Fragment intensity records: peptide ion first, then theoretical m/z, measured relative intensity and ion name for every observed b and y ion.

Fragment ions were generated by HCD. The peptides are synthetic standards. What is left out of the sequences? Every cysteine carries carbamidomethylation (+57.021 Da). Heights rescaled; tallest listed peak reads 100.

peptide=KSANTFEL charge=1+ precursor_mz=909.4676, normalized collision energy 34
132.102 (3) y1+
216.134 (19) b2+
261.145 (11) y2+
287.171 (54) b3+
401.214 (70) b4+
408.213 (22) y3+
502.262 (65) b5+
509.261 (6) y4+
623.304 (6) y5+
649.330 (83) b6+
778.373 (100) b7+
781.373 (3) y7+

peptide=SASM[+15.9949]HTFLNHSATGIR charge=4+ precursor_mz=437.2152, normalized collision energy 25
159.076 (27) b2+
175.119 (3) y1+
345.224 (4) y3+
371.204 (7) y7++
446.272 (10) y4+
451.906 (13) y12+++
484.767 (7) y9++
500.917 (6) y13+++
517.309 (20) y5+
524.581 (25) b15+++
529.928 (100) y14+++
553.607 (32) y15+++
558.301 (13) y10++
571.756 (3) b10++
604.341 (23) y6+
608.825 (14) y11++
677.355 (20) y12++
741.400 (2) y7+

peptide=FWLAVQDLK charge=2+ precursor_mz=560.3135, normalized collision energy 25
147.113 (2) y1+
260.197 (6) y2+
334.155 (82) b2+
375.224 (3) y3+
393.740 (1) y7++
447.239 (12) b3+
486.779 (6) y8++
503.282 (7) y4+
518.276 (5) b4+
602.351 (15) y5+
617.345 (2) b5+
673.388 (49) y6+
786.472 (100) y7+
972.551 (5) y8+

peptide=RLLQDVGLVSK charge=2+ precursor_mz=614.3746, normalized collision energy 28
147.113 (22) y1+
234.145 (98) y2+
333.213 (27) y3+
363.219 (2) b6++
383.277 (3) b3+
391.730 (11) b7++
446.297 (3) y4+
448.272 (9) b8++
497.806 (5) b9++
503.319 (10) y5+
511.335 (5) b4+
541.322 (8) b10++
602.387 (42) y6+
626.362 (58) b5+
717.414 (4) y7+
725.430 (14) b6+
782.452 (55) b7+
895.536 (97) b8+
958.557 (2) y9+
994.604 (100) b9+
1071.641 (3) y10+
1081.636 (34) b10+

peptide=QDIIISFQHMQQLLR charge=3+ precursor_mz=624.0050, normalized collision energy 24
175.119 (5) y1+
244.093 (15) b2+
288.203 (2) y2+
357.177 (15) b3+
401.287 (1) y3+
463.255 (6) y7++
470.261 (5) b4+
527.285 (3) y8++
529.346 (2) y4+
600.819 (13) y9++
644.335 (97) y10++
657.404 (5) y5+
700.877 (100) y11++
757.419 (49) y12++
788.445 (5) y6+
813.961 (26) y13++
871.475 (10) y14++
925.504 (6) y7+
1053.562 (2) y8+

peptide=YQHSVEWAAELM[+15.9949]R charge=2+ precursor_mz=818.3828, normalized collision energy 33
175.119 (22) y1+
292.129 (30) b2+
322.154 (4) y2+
429.188 (88) b3+
435.238 (11) y3+
516.220 (30) b4+
564.281 (10) y4+
601.267 (1) b10++
615.289 (15) b5+
635.318 (21) y5+
672.822 (100) y11++
706.355 (33) y6+
736.851 (2) y12++
744.331 (20) b6+
892.435 (43) y7+
930.410 (7) b7+
1001.448 (9) b8+
1021.477 (48) y8+
1072.485 (5) b9+
1120.546 (36) y9+
1201.527 (4) b10+
1207.578 (57) y10+
1314.611 (2) b11+
1344.636 (23) y11+

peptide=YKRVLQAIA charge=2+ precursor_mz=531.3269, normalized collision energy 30
203.139 (19) y2+
274.176 (2) y3+
330.713 (1) b5++
394.742 (9) b6++
402.235 (1) y4+
430.261 (100) b7++
448.267 (3) b3+
486.803 (72) b8++
547.335 (2) b4+
660.419 (9) b5+
770.488 (4) y7+
788.478 (22) b6+
859.515 (61) b7+
972.599 (2) b8+

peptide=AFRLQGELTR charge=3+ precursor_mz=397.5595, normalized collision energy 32
175.119 (50) y1+
188.111 (7) b3++
195.129 (3) y3++
219.113 (7) b2+
276.167 (45) y2+
375.214 (40) b3+
389.251 (81) y3+
486.783 (68) y8++
488.298 (12) b4+
518.293 (16) y4+
560.317 (100) y9++
575.315 (68) y5+
616.357 (8) b5+
673.378 (11) b6+
703.373 (10) y6+
802.421 (6) b7+
816.457 (11) y7+

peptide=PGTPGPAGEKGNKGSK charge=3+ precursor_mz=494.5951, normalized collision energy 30
147.113 (2) y1+
155.081 (23) b2+
256.129 (21) b3+
291.166 (3) y3+
359.714 (1) y7++
410.203 (1) b5+
452.746 (1) y9++
536.791 (19) y11++
565.302 (17) y12++
590.326 (8) y6+
613.828 (100) y13++
664.352 (14) y14++
692.863 (23) y15++
718.421 (2) y7+
904.485 (5) y9+
975.522 (2) y10+

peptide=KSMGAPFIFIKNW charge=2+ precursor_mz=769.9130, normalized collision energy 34
205.097 (28) y1+
216.134 (14) b2+
319.140 (69) y2+
347.175 (8) b3+
404.196 (8) b4+
447.235 (100) y3+
475.233 (69) b5+
532.800 (3) y8++
560.319 (19) y4+
572.286 (6) b6+
667.868 (14) b12++
707.388 (17) y5+
719.354 (44) b7+
820.472 (3) y6+
832.439 (75) b8+
979.507 (72) b9+
1064.593 (22) y8+
1092.591 (47) b10+
1192.651 (3) y10+
1220.686 (8) b11+
1410.724 (3) y12+

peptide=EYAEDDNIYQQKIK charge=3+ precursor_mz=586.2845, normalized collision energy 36
147.113 (30) y1+
260.197 (18) y2+
293.113 (6) b2+
388.292 (21) y3+
460.782 (3) y7++
516.350 (17) y4+
517.803 (8) y8++
575.317 (3) y9++
632.830 (19) y10++
644.409 (26) y5+
697.352 (8) y11++
732.870 (11) y12++
807.472 (100) y6+
920.556 (17) y7+
1034.599 (9) y8+
1149.626 (6) y9+
1264.653 (6) y10+

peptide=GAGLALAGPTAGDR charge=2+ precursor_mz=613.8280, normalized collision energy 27
175.119 (4) y1+
186.087 (8) b3+
299.171 (13) b4+
347.167 (3) y3+
370.208 (28) b5+
418.204 (2) y4+
429.227 (2) y9++
464.746 (2) y10++
483.293 (18) b6+
554.330 (14) b7+
611.351 (5) b8+
616.305 (27) y6+
673.326 (100) y7+
744.363 (93) y8+
857.448 (58) y9+
928.485 (53) y10+
1098.590 (1) y12+

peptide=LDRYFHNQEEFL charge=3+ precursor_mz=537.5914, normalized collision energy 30
132.102 (34) y1+
279.170 (12) y2+
385.219 (2) b3+
416.709 (4) b6++
473.730 (11) b7++
537.759 (26) b8++
548.283 (2) b4+
602.281 (49) b9++
666.802 (100) b10++
695.351 (7) b5+
740.336 (16) b11++
832.410 (13) b6+
946.453 (6) b7+
1332.597 (1) b10+

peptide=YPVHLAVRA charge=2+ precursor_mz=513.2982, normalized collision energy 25
261.123 (24) b2+
333.706 (32) y6++
345.224 (9) y3+
360.192 (17) b3+
383.240 (28) y7++
416.262 (17) y4+
431.767 (100) y8++
468.774 (15) b8++
497.251 (16) b4+
529.346 (40) y5+
610.335 (16) b5+
666.405 (64) y6+
681.372 (6) b6+
765.473 (37) y7+
862.526 (8) y8+